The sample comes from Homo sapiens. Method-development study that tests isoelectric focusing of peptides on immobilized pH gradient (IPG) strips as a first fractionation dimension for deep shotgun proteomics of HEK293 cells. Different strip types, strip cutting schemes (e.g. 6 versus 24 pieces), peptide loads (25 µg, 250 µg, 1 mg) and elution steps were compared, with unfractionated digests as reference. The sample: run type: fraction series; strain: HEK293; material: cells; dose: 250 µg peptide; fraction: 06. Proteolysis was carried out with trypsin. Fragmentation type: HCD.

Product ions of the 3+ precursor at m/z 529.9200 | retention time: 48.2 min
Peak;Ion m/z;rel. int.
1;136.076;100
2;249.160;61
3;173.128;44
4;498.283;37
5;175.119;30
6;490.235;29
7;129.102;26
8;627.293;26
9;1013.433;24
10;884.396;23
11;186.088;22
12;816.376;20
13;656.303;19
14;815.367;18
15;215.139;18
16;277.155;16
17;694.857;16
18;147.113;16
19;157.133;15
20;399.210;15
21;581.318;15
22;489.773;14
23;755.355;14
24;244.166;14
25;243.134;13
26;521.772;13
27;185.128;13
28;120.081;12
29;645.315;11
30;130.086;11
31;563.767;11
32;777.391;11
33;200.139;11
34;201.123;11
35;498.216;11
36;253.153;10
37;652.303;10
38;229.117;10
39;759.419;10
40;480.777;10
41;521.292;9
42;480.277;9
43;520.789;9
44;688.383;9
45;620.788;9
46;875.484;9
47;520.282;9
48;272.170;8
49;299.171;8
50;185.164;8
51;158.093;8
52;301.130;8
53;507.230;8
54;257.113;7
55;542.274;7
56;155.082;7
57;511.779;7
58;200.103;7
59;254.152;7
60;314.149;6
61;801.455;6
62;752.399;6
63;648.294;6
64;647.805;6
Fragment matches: 136.076 (Imm-Y) | 157.133 (internal LA-28) | 158.093 (y1-17) | 175.119 (y1) | 185.128 (internal LA) | 186.088 (internal AN) | 215.139 (internal IE-28) | 243.134 (internal IE) | 249.160 (a2) | 277.155 (b2) | 299.171 (internal LAN) | 314.149 (y6^2) | 490.235 (y5) | 498.216 (y9-18^2) | 507.230 (y9^2) | 563.767 (y10^2) | 620.788 (y11^2) | 627.293 (y6) | 656.303 (y12^2) | 755.355 (y7) | 816.376 (b7-17) | 884.396 (y8) | 1013.433 (y9)
Ranking:
* YLANIEQ(+0.98)QHGNSGR - fairly high, 95%
PTMs: deamidation on Q7; Precursor mass error: -3.5 ppm; Taxon: Homo sapiens; Measured neutral mass: 1586.738 Da